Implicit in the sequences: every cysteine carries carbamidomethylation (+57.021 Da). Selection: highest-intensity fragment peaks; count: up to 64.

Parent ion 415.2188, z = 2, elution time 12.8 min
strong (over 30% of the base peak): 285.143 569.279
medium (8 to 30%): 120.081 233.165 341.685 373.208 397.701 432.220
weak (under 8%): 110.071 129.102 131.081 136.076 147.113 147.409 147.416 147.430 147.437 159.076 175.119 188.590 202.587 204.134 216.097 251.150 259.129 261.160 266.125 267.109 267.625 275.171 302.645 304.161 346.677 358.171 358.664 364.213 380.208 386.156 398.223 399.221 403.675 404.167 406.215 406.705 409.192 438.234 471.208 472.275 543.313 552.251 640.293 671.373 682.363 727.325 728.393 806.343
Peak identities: 175.119 = y_1, 304.161 = y_2, 432.220 = y_3, 569.279 = y_4, 285.143 = y_4++, 682.363 = y_5, 341.685 = y_5++, 261.160 = b_2, 398.223 = b_3, 552.251 = y_4-NH3, 380.208 = b_3-H2O, 233.165 = a_2, 406.215 = precursor-H2O++, 406.705 = precursor-NH3++, 251.150 = internal-LH, 266.125 = internal-HQ, 110.071 = imm. H, 120.081 = imm. F
Candidate: FLHQER (98%)
Precursor mass error: -1.4 ppm | Intensity explained: 74% | Order taken from the database: none

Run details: Experimental condition: run type: standard. For these spectra the fragmentation method was HCD. The peptides are synthetic standards.